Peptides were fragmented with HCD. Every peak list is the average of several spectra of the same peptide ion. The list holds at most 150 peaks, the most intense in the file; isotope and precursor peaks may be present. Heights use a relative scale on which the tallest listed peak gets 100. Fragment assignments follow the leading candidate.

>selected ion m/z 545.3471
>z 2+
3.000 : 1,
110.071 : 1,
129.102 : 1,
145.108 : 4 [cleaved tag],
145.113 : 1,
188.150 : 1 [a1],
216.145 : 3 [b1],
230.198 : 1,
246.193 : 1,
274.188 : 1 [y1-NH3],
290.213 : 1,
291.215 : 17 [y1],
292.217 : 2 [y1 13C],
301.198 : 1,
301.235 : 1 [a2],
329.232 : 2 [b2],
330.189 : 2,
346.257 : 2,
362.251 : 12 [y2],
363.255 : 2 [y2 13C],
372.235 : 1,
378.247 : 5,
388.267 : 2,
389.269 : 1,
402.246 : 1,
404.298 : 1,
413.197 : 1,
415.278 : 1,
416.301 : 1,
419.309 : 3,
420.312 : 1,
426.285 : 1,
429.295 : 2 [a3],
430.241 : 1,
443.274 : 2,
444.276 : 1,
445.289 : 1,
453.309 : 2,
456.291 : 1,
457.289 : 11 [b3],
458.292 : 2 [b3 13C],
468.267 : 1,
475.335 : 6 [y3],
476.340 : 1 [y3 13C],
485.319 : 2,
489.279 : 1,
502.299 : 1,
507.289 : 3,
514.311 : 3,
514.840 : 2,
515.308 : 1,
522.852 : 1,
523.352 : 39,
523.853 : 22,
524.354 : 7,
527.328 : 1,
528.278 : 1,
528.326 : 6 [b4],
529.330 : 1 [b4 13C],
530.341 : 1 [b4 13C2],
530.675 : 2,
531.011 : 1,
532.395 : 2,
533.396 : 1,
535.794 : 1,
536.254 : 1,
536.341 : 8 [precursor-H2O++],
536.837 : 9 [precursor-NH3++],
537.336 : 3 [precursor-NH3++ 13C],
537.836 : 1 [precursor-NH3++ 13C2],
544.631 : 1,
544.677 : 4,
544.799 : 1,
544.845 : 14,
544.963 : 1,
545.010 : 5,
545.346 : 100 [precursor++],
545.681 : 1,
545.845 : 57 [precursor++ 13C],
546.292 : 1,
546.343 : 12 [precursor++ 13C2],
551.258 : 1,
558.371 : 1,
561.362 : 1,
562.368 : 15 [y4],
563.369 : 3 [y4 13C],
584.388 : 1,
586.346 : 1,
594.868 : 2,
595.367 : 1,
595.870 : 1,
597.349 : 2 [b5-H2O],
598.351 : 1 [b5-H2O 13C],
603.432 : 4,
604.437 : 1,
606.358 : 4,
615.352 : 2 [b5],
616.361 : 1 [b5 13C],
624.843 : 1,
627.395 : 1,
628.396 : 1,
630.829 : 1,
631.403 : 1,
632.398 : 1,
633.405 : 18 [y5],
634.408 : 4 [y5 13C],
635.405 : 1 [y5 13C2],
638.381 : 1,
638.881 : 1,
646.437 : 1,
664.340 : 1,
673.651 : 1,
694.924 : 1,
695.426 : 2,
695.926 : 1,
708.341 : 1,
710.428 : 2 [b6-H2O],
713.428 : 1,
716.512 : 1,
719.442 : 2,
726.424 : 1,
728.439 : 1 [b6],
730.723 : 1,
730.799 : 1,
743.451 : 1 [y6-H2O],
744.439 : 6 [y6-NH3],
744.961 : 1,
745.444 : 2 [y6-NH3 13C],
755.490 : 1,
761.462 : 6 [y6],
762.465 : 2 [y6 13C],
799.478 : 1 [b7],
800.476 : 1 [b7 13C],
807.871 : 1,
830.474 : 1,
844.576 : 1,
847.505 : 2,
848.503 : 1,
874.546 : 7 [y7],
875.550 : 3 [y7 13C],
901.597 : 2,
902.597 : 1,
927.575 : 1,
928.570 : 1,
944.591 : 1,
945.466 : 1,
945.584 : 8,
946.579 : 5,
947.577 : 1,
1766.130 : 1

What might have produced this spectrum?
(itraq4)-AIQASLAK(itraq4)
P(correct): 99%
Competing matches: nothing close

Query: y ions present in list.
y1, y2, y3, y4, y5, y6 and y7.